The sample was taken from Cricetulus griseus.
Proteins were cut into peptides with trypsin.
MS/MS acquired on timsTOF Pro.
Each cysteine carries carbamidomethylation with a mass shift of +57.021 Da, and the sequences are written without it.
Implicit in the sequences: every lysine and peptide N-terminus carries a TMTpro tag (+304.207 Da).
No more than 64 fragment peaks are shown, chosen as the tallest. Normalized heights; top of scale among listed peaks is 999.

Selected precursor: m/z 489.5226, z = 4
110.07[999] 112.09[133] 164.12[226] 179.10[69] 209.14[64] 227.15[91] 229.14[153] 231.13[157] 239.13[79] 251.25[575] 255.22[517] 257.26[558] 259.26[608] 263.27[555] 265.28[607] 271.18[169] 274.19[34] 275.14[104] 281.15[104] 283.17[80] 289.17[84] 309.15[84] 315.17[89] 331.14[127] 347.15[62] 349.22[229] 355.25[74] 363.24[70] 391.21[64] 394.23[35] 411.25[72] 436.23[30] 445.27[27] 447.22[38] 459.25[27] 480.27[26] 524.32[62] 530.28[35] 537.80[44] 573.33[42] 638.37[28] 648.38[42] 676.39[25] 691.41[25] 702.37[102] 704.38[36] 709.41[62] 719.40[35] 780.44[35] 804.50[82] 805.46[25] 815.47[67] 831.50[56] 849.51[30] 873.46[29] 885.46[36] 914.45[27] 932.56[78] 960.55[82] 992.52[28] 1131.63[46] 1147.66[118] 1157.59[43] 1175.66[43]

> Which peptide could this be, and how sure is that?
ERELQNTAANLHVR [confident, 99%]

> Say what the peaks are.
411.25 y_3, 638.37 y_5, 709.41 y_6, 780.44 y_7, 719.40 b_3, 960.55 b_5, 537.80 b_6(2+), 1175.66 b_7, 573.33 b_2-NH3, 702.37 b_3-NH3, 815.47 b_4-NH3, 691.41 a_3, 110.07 H immonium, 112.09 R-NH3 immonium

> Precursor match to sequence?
theoretical_mz=489.5240; error=-2.9 ppm.

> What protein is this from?
Secretory carrier-associated membrane protein (Scamp2, A0A061I9E0), residues 103 to 116 (other genes whose proteins hold it: 1).